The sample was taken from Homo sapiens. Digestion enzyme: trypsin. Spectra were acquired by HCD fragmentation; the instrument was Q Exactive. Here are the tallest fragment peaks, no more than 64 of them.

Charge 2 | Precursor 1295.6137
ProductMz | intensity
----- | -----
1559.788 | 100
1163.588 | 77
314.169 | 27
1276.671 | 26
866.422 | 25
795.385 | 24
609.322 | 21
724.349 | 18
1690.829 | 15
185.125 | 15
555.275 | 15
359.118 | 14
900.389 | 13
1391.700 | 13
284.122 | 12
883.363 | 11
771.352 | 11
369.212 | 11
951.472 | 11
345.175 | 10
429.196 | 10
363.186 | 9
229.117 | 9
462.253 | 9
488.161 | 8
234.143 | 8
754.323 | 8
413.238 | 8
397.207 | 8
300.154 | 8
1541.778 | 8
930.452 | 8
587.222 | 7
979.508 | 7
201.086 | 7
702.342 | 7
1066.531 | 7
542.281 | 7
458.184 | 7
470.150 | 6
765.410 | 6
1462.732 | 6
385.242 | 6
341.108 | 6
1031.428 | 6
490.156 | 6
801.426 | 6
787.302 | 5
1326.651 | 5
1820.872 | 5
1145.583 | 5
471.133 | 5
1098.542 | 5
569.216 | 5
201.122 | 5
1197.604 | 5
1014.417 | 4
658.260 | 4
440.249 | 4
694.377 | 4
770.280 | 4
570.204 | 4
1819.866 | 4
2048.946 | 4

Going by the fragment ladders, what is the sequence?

In neutral form, the 2+ precursor at m/z 1295.6137 has a mass of 2589.213 Da.

y ions, from the C-terminus, starting at water plus a proton (19.018):
y2 234.143: +215.125 = a gap, perhaps K + S
y3 363.186: +129.043 = E
y4 462.253: +99.067 = V
y5 609.322: +147.069 = F
y6 724.349: +115.027 = D
y7 795.385: +71.036 = A
y8 866.422: +71.037 = A
y9 979.508: +113.086 = L/I
y10 1066.531: +87.023 = S
y11 1163.588: +97.057 = P
y12 1276.671: +113.083 = L/I
y13 1391.700: +115.029 = D
y14 1462.732: +71.032 = A
y15 1559.788: +97.056 = P
y16 1690.829: +131.041 = M
y17 1819.866: +129.037 = E
y19 2048.946: +229.080 = a gap, perhaps D + N
Mass difference, last y ion to MH+: 541.27 = a gap, left open

b ladder as read from the N-terminus, with a proton (1.007) as the base:
b ion 314.169: +313.162 = a gap, left open
b ion 413.238: +99.069 = V
b ion 542.281: +129.043 = E
b ion 771.352: +229.071 = a gap, perhaps D + N
b ion 900.389: +129.037 = E
b ion 1031.428: +131.039 = M

Reading, N- to C-terminus: (313.162 Da)VE(229.071 Da)EMPADLPSLAADFVE(215.125 Da) (unresolved stretches are given as masses). L is written for L/I.

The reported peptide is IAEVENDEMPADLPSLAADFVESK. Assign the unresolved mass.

Gap 313.162 -> IAE (313.164)
Gap 229.071 -> ND (229.070)
Gap 215.125 -> SK (215.127)
Total: 2589.216 Da calculated, 2589.213 Da from the precursor.

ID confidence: 99%
Peak labels: AE internal (201.086) | SL internal (201.122) | EV internal (229.117) | y2 (234.143) | PAD internal (284.122) | AEV internal (300.154) | b3 (314.169) | END-H2O internal (341.108) | y3-H2O (345.175) | END internal (359.118) | y3 (363.186) | PSLA internal (369.212) | a4 (385.242) | PADL internal (397.207) | b4 (413.238) | AEVE internal (429.196) | PSLAA internal (440.249) | VEND internal (458.184) | y4 (462.253) | ENDE internal (488.161) | NDEM internal (490.156) | b5 (542.281) | PSLAAD internal (555.275) | y5 (609.322) | y6 (724.349) | b7-NH3 (754.323) | b7 (771.352) | y7 (795.385) | y8 (866.422) | b8-NH3 (883.363) | b8 (900.389) | y9 (979.508) | b9 (1031.428) | y10 (1066.531) | y11-H2O (1145.583) | y11 (1163.588) | y12 (1276.671) | y13 (1391.700) | y14 (1462.732) | y15-H2O (1541.778) | y15 (1559.788) | y16 (1690.829) | y17 (1819.866) | y17 isotope (1820.872) | y19 (2048.946)